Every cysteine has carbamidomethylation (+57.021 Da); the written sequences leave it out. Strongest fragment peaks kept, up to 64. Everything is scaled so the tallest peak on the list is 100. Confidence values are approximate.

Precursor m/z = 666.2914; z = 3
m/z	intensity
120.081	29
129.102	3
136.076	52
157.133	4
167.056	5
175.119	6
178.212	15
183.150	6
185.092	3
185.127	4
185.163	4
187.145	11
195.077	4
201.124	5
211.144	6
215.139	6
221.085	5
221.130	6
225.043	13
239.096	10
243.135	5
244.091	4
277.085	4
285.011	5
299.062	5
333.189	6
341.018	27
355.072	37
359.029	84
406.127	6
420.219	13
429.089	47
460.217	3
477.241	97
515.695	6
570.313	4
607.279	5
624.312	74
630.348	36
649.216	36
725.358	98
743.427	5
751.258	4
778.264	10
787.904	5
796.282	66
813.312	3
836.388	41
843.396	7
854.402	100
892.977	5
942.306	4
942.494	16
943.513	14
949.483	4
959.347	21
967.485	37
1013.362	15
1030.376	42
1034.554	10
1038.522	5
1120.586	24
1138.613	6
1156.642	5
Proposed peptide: M(ox)EENEFYAIETFGSTGR
Match confidence: 99%
PTMs: oxidation on M1
Elemental formula: C86H125N21O32S
Theoretical neutral mass: 1995.8520 Da
Mass error: +0.2 ppm
Matched intensity: 64%
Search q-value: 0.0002
Precursor neutral mass: 1995.852 Da
Order not shown by the fragments: M1-E2, N4-E5, T15-G16
Explained peaks:
mz,ion
854.402,y8
725.358,y7
477.241,y5
624.312,y6
796.282,b6
136.076,Y immonium
1030.376,b8
836.388,y8-H2O
967.485,y9
649.216,b5
120.081,F immonium
959.347,b7
1013.362,b8-NH3
420.219,y4
778.264,b6-H2O
215.139,int IE-CO
175.119,y1
406.127,b3
333.189,y3
1038.522,y10
243.135,int IE
607.279,y6-NH3
277.085,b2
949.483,y9-H2O
157.133,int AI-CO
244.091,int EN
185.127,int AI
460.217,y5-NH3

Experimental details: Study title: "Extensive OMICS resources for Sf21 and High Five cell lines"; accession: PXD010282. The study's record names Spodoptera frugiperda and Trichoplusia ni. The sample: strain: High Five; material: cells; extract: tryptic peptides, high pH reversed-phase prefractionated; method: MaxQuant Andromeda peak list, HCD FTMS. enzyme=trypsin. Fragment m/z values are singly charged equivalents where a charge could be assigned, and as recorded otherwise.